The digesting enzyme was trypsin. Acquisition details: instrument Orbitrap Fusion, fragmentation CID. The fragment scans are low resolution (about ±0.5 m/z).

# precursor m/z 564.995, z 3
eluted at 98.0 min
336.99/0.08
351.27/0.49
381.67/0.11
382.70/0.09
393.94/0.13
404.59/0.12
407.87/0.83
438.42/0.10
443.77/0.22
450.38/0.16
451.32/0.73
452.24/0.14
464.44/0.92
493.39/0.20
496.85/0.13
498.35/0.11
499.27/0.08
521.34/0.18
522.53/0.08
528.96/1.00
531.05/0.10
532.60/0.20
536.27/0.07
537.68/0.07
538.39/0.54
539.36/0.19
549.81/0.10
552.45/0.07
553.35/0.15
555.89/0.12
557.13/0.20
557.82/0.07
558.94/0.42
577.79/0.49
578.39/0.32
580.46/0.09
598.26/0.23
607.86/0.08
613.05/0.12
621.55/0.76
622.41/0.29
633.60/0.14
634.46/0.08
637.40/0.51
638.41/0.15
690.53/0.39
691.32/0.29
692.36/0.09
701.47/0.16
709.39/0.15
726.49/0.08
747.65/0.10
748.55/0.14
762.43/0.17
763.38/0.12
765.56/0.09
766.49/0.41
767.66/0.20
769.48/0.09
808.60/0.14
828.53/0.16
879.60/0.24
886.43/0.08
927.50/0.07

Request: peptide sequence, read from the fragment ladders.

Precursor m/z = 564.995, charge = 3+, neutral mass = 1691.963 Da.

With water plus a proton (19.018) as the starting point, the y ladder from the C-terminus reads:
y1 451.32: +432.30 = K(+304.21)
y2 580.46: +129.14 = E
y3 637.40: +56.94 = G
y4 766.49: +129.09 = E
y5 879.60: +113.11 = L/I
Remaining mass between the last y ion and MH+: 813.37 = a gap of unknown composition

b series, reading in from the N-terminus, initial value a proton (1.007):
b 701.47: +700.46 = a gap of unknown composition
b 927.50: +226.03 = a gap that may be E + P, or L/I + L/I (this step gives no order)

Between the cleavages of b 701.47 and y 879.60, by the precursor mass: 112.91 = L/I

Combined: {700.46}LLEGEK[TMTpro]. These steps give only the mass of each gap. L is written for L/I.

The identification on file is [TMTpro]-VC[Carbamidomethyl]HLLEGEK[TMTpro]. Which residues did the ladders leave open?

- [TMTpro]-VC[Carbamidomethyl]H: calculated 700.365, observed 700.46
Whole peptide: calculated 1691.953 Da, measured 1691.963.

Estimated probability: 99%
Ion assignments: 351.27: b3(2+), 407.87: b4(2+), 451.32: y1, 452.24: y1 M+1, 464.44: b5(2+), 496.85: y6(2+), 528.96: b6(2+), 536.27: a2, 558.94: precursor-18(3+), 580.46: y2, 637.40: y3, 638.41: y3 M+1, 701.47: b3, 766.49: y4, 767.66: y4 M+1, 879.60: y5, 927.50: b5